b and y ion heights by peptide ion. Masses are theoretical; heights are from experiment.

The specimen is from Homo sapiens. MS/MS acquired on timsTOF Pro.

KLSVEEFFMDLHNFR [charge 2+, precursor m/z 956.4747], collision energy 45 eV
242.186(28%) b2
322.187(20%) y2
329.218(32%) b3
428.287(65%) b4
436.230(30%) y3
557.329(23%) b5
573.289(18%) y4
686.372(66%) b6
686.373(100%) y5
801.400(15%) y6
833.440(26%) b7
932.441(32%) y7
980.509(7%) b8
1079.509(8%) y8
1111.549(6%) b9
1226.576(16%) b10
1226.578(7%) y9
1339.660(34%) b11
1355.620(29%) y10
1476.719(6%) b12
1484.663(13%) y11

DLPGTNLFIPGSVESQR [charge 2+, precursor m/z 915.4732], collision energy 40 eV
229.118(23%) b2
326.171(37%) b3
383.193(45%) b4
484.240(16%) b5
598.283(18%) b6
711.367(50%) b7
858.436(17%) b8
859.427(100%) y8
971.520(16%) b9
972.511(39%) y9
1119.579(61%) y10

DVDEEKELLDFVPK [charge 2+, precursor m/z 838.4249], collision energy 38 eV
244.166(55%) y2
343.234(64%) y3
459.172(47%) b4
490.302(91%) y4
588.215(58%) b5
605.329(36%) y5
718.413(30%) y6
831.497(11%) y7
845.352(100%) b7
958.436(55%) b8
1071.520(61%) b9
1088.635(24%) y9
1186.547(49%) b10
1333.616(25%) b11

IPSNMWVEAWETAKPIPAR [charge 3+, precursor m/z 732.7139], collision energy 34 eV
298.176(28%) b3
341.224(13%) y6²⁺
343.209(16%) y3
412.219(23%) b4
427.266(38%) y8²⁺
456.293(20%) y4
491.788(19%) y9²⁺
543.260(16%) b5
553.346(100%) y5
584.827(25%) y10²⁺
620.346(39%) y11²⁺
681.441(29%) y6
684.867(47%) y12²⁺
729.339(10%) b6
734.401(50%) y13²⁺
752.478(4%) y7
822.398(24%) b14²⁺
827.441(13%) y14²⁺
828.407(12%) b7
853.525(30%) y8
892.961(24%) y15²⁺
949.983(24%) y16²⁺
957.450(23%) b8
982.568(10%) y9
993.499(27%) y17²⁺
1028.487(4%) b9
1042.025(36%) y18²⁺
1168.647(4%) y10
1214.566(28%) b10
1239.684(10%) y11
1343.609(23%) b11
1368.727(4%) y12